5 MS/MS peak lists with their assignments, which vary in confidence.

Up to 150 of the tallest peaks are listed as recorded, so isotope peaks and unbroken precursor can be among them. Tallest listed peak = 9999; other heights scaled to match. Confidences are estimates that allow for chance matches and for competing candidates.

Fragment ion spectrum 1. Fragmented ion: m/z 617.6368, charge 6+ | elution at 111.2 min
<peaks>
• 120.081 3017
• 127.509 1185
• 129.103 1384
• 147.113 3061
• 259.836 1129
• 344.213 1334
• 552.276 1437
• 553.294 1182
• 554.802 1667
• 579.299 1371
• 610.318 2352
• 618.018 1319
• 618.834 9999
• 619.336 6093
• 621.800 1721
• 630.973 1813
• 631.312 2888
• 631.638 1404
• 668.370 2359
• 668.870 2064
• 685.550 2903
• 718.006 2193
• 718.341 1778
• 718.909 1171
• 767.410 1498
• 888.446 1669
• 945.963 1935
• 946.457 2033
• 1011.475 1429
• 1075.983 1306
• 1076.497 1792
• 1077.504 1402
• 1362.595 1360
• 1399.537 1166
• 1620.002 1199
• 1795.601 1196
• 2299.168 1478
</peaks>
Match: DTRKTLEEEMLC[+57.0215]RIDMENTVQSLREELSFK
Assignment confidence: 0.60
Peak annotations:
y1: 147.113
imm F: 120.081
b15+++ isotope: 631.312
y11++: 668.370
y10-NH3++: 610.318
y11++ isotope: 668.870
b15++ isotope: 946.457
b15++: 945.963
b15+++: 630.973
b14++: 888.446
y9++: 554.802
y13-NH3++: 767.410
b16++: 1011.475
y1-H2O: 129.103
b17++: 1075.983

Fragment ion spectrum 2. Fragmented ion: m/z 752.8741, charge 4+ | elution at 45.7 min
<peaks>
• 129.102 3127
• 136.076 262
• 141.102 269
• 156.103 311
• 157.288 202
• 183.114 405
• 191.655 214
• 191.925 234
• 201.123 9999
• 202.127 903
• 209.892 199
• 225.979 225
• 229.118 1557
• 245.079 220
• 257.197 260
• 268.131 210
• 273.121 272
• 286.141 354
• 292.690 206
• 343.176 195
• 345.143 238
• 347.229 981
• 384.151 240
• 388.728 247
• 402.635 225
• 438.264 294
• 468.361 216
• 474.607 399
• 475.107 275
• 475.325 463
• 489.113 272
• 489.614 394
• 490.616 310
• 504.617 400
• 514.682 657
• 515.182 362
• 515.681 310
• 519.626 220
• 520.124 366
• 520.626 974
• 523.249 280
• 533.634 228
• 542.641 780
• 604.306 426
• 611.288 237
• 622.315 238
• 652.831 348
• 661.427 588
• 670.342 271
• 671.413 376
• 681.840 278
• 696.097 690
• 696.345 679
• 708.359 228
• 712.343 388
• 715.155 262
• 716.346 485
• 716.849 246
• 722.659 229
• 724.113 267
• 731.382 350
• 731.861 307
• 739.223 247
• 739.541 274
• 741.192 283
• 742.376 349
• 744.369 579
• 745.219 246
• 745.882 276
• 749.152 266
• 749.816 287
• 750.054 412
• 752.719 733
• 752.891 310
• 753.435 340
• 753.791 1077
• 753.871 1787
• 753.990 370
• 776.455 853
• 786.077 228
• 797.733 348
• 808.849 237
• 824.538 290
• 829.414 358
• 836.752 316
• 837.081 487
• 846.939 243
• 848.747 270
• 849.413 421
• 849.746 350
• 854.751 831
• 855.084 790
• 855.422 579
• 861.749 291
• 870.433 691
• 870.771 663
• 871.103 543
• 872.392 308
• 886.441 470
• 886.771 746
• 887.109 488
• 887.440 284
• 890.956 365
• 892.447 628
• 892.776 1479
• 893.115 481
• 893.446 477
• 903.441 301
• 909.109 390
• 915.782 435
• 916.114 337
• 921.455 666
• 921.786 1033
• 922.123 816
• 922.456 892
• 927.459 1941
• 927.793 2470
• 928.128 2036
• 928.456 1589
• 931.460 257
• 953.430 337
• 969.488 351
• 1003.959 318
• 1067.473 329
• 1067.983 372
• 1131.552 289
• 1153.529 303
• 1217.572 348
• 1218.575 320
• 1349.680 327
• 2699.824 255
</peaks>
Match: DIGNTENQKQTSSKQTEDEVDSVKKIS
Assignment confidence: 0.90
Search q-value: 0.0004
Peak annotations:
a2: 201.123
y25+++ isotope: 927.793
y25+++ 2nd isotope: 928.128
y25+++: 927.459
y25+++ 3rd isotope: 928.456
b2: 229.118
y3: 347.229
a2 isotope: 202.127
y7: 776.455
y23+++: 870.433
y23+++ isotope: 870.771
y6: 661.427
y23+++ 2nd isotope: 871.103
y22+++ isotope: 837.081
y4: 475.325
b19++ isotope: 1067.983
b3: 286.141
b19++: 1067.473
y12: 1349.680
y22+++: 836.752
y8++: 438.264
internal-GNT: 273.121
y18+++: 670.342
y26++++: 724.113
y7++: 388.728
y15++: 846.939
internal-NTE: 345.143
b3-H2O: 268.131

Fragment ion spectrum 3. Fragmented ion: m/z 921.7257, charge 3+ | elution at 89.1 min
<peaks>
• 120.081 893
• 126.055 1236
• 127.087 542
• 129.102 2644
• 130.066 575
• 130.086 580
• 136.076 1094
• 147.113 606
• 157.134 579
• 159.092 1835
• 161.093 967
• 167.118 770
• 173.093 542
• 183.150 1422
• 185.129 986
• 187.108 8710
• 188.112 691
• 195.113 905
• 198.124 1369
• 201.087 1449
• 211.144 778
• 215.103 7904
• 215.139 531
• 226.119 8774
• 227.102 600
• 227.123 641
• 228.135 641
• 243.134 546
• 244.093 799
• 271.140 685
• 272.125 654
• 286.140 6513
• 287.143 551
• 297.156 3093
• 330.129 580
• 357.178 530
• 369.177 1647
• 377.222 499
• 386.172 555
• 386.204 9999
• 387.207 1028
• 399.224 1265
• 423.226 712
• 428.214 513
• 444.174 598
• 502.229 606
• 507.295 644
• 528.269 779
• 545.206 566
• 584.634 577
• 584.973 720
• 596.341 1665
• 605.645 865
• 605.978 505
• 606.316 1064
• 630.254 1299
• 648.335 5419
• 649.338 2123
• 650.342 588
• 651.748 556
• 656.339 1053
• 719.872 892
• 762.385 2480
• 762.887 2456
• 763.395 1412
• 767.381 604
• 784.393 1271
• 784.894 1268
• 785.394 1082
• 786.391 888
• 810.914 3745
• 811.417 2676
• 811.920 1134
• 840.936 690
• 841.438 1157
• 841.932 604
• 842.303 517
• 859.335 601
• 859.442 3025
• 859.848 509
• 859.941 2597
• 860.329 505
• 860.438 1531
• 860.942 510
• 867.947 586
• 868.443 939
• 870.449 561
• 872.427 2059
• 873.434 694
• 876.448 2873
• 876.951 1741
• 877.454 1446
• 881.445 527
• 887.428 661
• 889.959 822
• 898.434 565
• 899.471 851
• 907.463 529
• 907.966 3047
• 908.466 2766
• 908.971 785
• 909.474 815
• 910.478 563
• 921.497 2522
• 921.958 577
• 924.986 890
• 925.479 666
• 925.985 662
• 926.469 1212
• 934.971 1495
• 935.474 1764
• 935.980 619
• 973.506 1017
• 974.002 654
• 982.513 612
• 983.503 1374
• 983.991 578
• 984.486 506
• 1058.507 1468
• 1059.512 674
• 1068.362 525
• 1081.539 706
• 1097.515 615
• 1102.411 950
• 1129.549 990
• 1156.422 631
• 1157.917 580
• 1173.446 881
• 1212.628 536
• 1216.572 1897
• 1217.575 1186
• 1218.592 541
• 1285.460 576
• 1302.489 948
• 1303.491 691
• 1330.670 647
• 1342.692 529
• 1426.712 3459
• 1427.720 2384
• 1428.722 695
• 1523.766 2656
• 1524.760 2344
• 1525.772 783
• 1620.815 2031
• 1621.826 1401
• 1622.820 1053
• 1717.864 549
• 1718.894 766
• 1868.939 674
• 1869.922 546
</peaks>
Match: AEENWNDENAEAGSM[+15.9949]AVDSMPLPQAA
Assignment confidence: 0.60
Alternative assignments: AEENWNDENAEAGSMAVDSM[+15.9949]PLPQAA [0.30]
The fragments leave the site open.
Peak annotations, taking the likeliest candidate:
y4: 386.204
imm W: 159.092
y6: 596.341
y4-NH3: 369.177
b2: 201.087
b5: 630.254
y4 isotope: 387.207
y2: 161.093
b9: 1102.411
b11: 1302.489
b10: 1173.446
y11-H2O: 1081.539
b11 isotope: 1303.491
y3-H2O: 271.140
y3-NH3: 272.125
b10-NH3: 1156.422
b4: 444.174
b3: 330.129
b11-NH3: 1285.460
a2: 173.093
b7-NH3: 842.303

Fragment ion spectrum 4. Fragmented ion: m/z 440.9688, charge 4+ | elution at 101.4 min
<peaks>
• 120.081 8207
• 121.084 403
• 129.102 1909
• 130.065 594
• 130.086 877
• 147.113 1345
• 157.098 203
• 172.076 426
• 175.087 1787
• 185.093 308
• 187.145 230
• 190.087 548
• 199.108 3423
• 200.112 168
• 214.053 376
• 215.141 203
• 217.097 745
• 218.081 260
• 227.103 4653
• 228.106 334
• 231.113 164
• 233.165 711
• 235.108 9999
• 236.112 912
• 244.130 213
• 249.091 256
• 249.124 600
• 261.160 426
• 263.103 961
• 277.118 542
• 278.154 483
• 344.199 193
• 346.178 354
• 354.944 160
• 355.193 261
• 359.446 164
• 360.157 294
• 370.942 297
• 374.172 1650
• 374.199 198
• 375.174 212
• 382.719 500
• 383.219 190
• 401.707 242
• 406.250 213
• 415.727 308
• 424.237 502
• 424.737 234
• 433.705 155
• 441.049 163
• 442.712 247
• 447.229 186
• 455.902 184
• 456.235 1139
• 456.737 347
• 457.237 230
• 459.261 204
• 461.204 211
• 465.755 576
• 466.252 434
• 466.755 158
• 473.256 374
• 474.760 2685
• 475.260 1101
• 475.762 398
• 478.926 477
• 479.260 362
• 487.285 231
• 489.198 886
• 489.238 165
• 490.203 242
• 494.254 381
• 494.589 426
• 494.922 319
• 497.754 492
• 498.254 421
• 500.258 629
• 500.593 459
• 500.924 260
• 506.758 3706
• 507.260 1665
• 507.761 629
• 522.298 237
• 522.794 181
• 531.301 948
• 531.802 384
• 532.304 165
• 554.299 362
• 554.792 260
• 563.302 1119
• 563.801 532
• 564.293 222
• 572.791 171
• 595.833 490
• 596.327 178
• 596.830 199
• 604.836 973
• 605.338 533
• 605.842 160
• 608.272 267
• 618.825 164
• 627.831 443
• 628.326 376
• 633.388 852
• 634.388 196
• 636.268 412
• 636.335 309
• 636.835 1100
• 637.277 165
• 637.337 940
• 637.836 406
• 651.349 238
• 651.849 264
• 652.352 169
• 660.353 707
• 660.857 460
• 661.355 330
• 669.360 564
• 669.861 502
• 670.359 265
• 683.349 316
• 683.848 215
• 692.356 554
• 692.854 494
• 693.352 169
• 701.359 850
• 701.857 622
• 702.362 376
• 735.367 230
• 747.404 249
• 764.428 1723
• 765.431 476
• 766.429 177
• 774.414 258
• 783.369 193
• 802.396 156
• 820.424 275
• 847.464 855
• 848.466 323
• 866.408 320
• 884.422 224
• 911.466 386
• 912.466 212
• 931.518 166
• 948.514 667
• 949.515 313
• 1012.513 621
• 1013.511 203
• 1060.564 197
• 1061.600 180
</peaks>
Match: DFPEFLTM[+15.9949]MARKMK
Assignment confidence: 0.99
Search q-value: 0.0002
Peak annotations:
a2: 235.108
imm F: 120.081
internal-PE: 227.103
y8++: 506.758
internal-PE-CO: 199.108
y8-CH4SO++: 474.760
y1-H2O: 129.102
y6: 764.428
y8++ isotope: 507.260
internal-FPE: 374.172
y1: 147.113
y7++: 456.235
y9++: 563.302
y8-CH4SO++ isotope: 475.260
y10++: 636.835
y10-CH4SO++: 604.836
b2: 263.103
y9-CH4SO++: 531.301
y10++ isotope: 637.337
a2 isotope: 236.112
b4: 489.198
y1-NH3: 130.086
y7-CH4SO: 847.464
y5: 633.388
y11++: 701.359
internal-FL-CO: 233.165
y8-CH4SO: 948.514
y12+++: 500.258
y8++ 2nd isotope: 507.761
y11++ isotope: 701.857
y8: 1012.513
internal-EF-CO: 249.124
y11-CH4SO++: 669.360
y11-H2O++: 692.356
internal-EF: 277.118
y10-CH4SO++ isotope: 605.338
y9++ isotope: 563.801
y7-CH4SO++: 424.237
y11-CH4SO++ isotope: 669.861
y6++: 382.719
y11-H2O++ isotope: 692.854
y8-H2O++: 497.754
y2: 278.154
y6 isotope: 765.431
y12+++ isotope: 500.593
y10-H2O++: 627.831
internal-FL: 261.160
y8-H2O++ isotope: 498.254
b5: 636.268
y10++ 2nd isotope: 637.836
imm F isotope: 121.084
y8-CH4SO++ 2nd isotope: 475.762
y7: 911.466
y9-CH4SO++ isotope: 531.802
y11++ 2nd isotope: 702.362
y9-H2O++: 554.299
y7++ isotope: 456.737
internal-PE isotope: 228.106
y7-CH4SO isotope: 848.466
y8-CH4SO isotope: 949.515
b3: 360.157
a5: 608.272
y11-CH4SO++ 2nd isotope: 670.359
y12+++ 2nd isotope: 500.924
y9-NH3++: 554.792
internal-TM[+15.9949]: 249.091
y6-NH3: 747.404
b4 isotope: 490.203
y7-CH4SO++ isotope: 424.737
internal-MARK: 487.285
y7++ 2nd isotope: 457.237
internal-LT-CO: 187.145
y3: 406.250
internal-FPE isotope: 375.174
y7 isotope: 912.466
a4: 461.204
y8 isotope: 1013.511
internal-LT: 215.141
y5 isotope: 634.388
y6++ isotope: 383.219
y9-CH4SO: 1061.600
y6 2nd isotope: 766.429
y11-H2O++ 2nd isotope: 693.352
internal-PE-CO isotope: 200.112
y9-CH4SO++ 2nd isotope: 532.304
b5 isotope: 637.277
y10-CH4SO++ 2nd isotope: 605.842

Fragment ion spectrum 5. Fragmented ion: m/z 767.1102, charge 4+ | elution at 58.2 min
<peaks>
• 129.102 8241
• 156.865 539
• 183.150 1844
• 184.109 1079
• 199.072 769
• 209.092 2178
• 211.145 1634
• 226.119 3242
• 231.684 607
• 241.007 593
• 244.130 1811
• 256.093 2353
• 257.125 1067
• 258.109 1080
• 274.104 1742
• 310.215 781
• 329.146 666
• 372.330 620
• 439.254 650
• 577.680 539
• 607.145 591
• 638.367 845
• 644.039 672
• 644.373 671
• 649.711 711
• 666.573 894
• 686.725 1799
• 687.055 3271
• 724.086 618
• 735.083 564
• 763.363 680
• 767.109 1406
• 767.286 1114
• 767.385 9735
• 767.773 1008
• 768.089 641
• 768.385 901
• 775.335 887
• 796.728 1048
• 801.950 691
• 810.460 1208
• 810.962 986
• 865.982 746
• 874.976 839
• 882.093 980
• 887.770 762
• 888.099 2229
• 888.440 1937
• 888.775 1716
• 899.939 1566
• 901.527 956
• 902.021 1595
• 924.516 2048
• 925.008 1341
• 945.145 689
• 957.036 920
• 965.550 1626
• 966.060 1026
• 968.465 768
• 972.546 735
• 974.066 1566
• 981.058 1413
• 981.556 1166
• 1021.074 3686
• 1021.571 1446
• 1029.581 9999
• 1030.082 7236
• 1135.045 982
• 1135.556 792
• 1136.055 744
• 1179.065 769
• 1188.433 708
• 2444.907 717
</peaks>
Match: DTGMPAHSPHVHPGRSWGGLNVAYEHQQ
Assignment confidence: 0.60
Peak annotations:
b3-H2O: 256.093
y24+++ isotope: 888.099
y24+++ 2nd isotope: 888.440
b3: 274.104
y24+++ 3rd isotope: 888.775
y16++: 899.939
precursor++++: 767.109
y2-NH3: 258.109
y2-H2O: 257.125
y20++: 1135.045
y6: 775.335
y20++ isotope: 1135.556
b2-H2O: 199.072
y17++: 968.465
y24+++: 887.770
y20++ 2nd isotope: 1136.055

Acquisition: Sample source (organism): Trichoplusia ni. Sample conditions: strain: High Five cells; material: purified recombinant human UBR4/KCMF1/CALM1 complex with copurified insect proteins; extract: HisTrap affinity and size-exclusion purification. Proteolysis: Asp-N. Peptides were fragmented with HCD and the spectra were recorded on Orbitrap Exploris 480.